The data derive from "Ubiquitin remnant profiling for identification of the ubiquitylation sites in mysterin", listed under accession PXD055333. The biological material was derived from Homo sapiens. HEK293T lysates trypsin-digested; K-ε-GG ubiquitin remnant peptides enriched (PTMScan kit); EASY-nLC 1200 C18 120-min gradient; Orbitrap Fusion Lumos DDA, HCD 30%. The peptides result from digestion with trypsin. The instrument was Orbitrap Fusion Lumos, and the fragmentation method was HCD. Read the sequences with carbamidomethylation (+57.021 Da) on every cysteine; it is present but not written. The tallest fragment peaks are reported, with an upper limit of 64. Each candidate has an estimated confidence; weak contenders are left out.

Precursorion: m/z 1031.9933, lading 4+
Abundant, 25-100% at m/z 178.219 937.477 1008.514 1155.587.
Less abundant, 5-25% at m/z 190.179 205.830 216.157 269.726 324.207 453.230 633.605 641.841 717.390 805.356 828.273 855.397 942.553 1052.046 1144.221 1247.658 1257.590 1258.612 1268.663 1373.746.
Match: [Gln->pyro-Glu]-QEVISTSSK[GG]AEPPQCTSLAWSADGQTLFAGYTDNLVR
Assignment confidence: 60%
Alternative assignments: nothing close
What each peak is: 937.477 -> y8, 1155.587 -> y10, 1008.514 -> y9, 717.390 -> y6, 1268.663 -> y11, 1257.590 -> b11, 453.230 -> b4